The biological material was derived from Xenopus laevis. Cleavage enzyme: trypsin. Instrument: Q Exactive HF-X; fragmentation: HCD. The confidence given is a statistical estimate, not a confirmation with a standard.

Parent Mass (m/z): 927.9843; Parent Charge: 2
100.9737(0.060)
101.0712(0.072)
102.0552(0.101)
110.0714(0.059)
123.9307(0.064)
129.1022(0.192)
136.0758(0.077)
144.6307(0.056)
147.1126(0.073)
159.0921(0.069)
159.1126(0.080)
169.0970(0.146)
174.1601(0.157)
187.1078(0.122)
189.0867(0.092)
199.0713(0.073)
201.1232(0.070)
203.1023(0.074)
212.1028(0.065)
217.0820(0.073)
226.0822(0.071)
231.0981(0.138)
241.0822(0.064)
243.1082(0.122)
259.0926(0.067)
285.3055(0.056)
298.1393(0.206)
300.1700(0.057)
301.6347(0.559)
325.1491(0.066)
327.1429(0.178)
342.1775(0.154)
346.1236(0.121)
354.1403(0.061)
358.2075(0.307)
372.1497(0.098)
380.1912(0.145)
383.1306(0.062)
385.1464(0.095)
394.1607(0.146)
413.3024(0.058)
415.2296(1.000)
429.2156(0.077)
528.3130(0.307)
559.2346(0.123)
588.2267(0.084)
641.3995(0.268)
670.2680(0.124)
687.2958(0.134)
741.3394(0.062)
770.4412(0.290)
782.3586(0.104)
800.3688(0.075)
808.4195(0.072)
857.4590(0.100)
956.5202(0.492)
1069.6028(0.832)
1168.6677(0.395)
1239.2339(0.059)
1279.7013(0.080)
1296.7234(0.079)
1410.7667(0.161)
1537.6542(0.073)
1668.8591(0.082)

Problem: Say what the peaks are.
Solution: 147.1126 [y1 +K], 358.2075 [y3 +PN], 415.2296 [y4 +G], 528.3130 [y5 +I], 641.3995 [y6 +L], 770.4412 [y7 +E], 956.5202 [y8 +W], 1069.6028 [y9 +L], 1168.6677 [y10 +V], 1296.7234 [y11 +Q], 1410.7667 [y12 +N], 1668.8591 [y14 +EE], 187.1078 [b2 +VS], 559.2346 [b5 +EEN], 687.2958 [b6 +Q], 129.1022 [y1-H2O], 1279.7013 [y11-NH3], 169.0970 [b2-H2O], 298.1393 [b3-H2O], 670.2680 [b6-NH3], 159.1126 [a2], 189.0867 [int SE-CO], 199.0713 [int SE-H2O], 212.1028 [int PN], 217.0820 [int SE], 231.0981 [int EE-CO], 241.0822 [int EE-H2O], 243.1082 [int NQ], 259.0926 [int EE], 300.1700 [int LW], 342.1775 [int NQV], 346.1236 [int SEE], 354.1403 [int ENQ-H2O], 372.1497 [int ENQ], 429.2156 [int LWE], 101.0712 [imm. Q], 102.0552 [imm. E], 159.0921 [imm. W]

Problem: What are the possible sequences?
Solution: VSEENQVLWELIGPNK (secure)

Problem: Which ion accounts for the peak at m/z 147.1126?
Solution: The ion y1 accounts for m/z 147.1126: the last residue (K), charge 1+.

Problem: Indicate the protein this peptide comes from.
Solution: Thrombospondin-2 (thbs2.L, A0A8J0VAH4), residues 301 to 316 (not unique: other genes encoding it, 2).